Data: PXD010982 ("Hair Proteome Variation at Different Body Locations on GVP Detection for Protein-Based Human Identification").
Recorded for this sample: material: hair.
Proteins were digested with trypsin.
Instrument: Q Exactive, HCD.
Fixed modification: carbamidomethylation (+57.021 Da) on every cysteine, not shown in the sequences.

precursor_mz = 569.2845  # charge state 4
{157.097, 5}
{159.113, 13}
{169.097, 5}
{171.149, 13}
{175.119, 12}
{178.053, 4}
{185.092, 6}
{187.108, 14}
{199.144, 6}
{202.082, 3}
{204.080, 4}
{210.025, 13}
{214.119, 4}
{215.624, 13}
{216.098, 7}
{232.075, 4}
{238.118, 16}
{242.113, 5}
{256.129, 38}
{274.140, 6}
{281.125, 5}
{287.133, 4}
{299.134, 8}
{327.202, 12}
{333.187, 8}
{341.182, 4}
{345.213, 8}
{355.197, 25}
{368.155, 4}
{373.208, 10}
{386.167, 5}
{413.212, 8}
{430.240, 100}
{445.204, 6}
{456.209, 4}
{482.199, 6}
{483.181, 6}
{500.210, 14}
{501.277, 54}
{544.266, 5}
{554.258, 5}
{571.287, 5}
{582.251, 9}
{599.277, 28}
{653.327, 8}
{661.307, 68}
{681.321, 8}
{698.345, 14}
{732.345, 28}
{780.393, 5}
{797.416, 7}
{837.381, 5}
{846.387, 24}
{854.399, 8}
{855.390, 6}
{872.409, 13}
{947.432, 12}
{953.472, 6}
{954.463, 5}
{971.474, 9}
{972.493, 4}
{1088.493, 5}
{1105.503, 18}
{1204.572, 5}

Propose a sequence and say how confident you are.
VSSVPSNSNVVVGTTNACAPSAR
Reliability: 99%

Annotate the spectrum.
- 157.097: int(VG)
- 159.113: a2
- 169.097: b2-18
- 171.149: int(VV-28)
- 175.119: y1
- 185.092: int(PS)
- 187.108: b2
- 199.144: int(VV)
- 202.082: int(SN)
- 204.080: int(AC-28)
- 214.119: int(NV)
- 215.624: y4^2+
- 216.098: int(TN)
- 232.075: int(AC)
- 256.129: b3-18
- 274.140: b3
- 281.125: int(PSN-18)
- 287.133: int(TNA)
- 299.134: int(PSN)
- 333.187: y3
- 345.213: a4
- 355.197: b4-18
- 373.208: b4
- 386.167: int(PSNS)
- 413.212: y4-17
- 430.240: y4
- 500.210: int(PSNSN)
- 501.277: y5
- 599.277: int(PSNSNV)
- 653.327: b7-18
- 661.307: y6
- 732.345: y7
- 846.387: y8
- 854.399: b9-18
- 855.390: b9-17
- 872.409: b9
- 947.432: y9
- 953.472: b10-18
- 971.474: b10
- 1105.503: y11
- 1204.572: y12

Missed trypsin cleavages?
No site was missed.

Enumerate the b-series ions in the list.
b2, b3, b4, b9 and b10.

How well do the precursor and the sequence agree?
Against the calculated m/z of 569.2840, the error is +0.8 ppm.